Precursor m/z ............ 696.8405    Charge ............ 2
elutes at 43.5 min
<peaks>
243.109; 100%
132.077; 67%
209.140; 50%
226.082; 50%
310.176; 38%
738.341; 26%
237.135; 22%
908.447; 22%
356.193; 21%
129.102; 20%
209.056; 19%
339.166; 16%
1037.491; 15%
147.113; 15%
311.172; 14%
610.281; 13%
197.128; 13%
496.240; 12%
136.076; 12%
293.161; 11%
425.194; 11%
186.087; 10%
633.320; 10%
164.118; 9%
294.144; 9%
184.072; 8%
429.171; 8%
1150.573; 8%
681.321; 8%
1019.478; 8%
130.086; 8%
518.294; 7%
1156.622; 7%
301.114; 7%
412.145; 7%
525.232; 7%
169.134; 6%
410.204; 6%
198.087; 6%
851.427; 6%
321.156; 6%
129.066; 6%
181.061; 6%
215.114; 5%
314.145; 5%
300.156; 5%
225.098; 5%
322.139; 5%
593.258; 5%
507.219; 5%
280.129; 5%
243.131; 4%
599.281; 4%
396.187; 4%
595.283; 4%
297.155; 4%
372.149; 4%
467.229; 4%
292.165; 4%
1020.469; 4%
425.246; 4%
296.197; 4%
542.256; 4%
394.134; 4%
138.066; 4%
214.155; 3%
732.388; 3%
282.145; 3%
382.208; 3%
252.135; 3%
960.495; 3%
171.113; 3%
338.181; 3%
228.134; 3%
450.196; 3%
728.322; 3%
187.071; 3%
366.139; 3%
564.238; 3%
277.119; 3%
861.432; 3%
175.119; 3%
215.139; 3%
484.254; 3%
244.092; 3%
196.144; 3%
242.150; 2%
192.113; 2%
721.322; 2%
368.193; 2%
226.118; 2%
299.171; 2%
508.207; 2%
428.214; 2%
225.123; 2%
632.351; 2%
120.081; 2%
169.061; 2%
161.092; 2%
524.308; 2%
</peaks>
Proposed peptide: NQIEGLGANADYK
Probability: 99%
Could also be: none
Monoisotopic mass: 1391.6681 Da; Mass error: -1.2 ppm; Matched intensity: 56%; Bonds covered: 10 of 12; Order not shown by the fragments: N1-Q2, A10-D11
Interpreted peaks: [(129.07, "int GA"), (129.10, "y1-H2O"), (130.09, "y1-NH3"), (136.08, "imm(Y)"), (147.11, "y1"), (169.06, "int EG-H2O"), (171.11, "int GL"), (186.09, "int AN"), (187.07, "int EG"), (214.16, "int QI-CO"), (215.11, "a2"), (215.14, "int IE-CO"), (225.10, "b2-H2O"), (225.12, "int IE-H2O"), (226.08, "b2-NH3"), (228.13, "int GLG"), (242.15, "int QI"), (243.11, "b2"), (243.13, "int IE"), (282.15, "int IEG-H2O"), (292.17, "y2-H2O"), (299.17, "int GLGA"), (300.16, "int IEG"), (301.11, "int NAD"), (310.18, "y2"), (314.15, "int GANA"), (338.18, "b3-H2O"), (339.17, "b3-NH3"), (356.19, "b3"), (372.15, "int ANAD"), (428.21, "int QIEG"), (467.23, "b4-H2O"), (496.24, "y4"), (525.23, "b5-NH3"), (542.26, "b5"), (593.26, "y5-NH3"), (610.28, "y5"), (681.32, "y6"), (721.32, "y7-NH3"), (738.34, "y7"), (851.43, "y8"), (908.45, "y9"), (1019.48, "y10-H2O"), (1020.47, "y10-NH3"), (1037.49, "y10"), (1150.57, "y11")]

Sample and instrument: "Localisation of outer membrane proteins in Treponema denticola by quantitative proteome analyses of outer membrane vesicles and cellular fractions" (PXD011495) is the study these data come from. Species of origin: Treponema denticola ATCC 35405. The sample: strain: ATCC 35405. The proteins underwent trypsin digestion. The instrument was Q Exactive.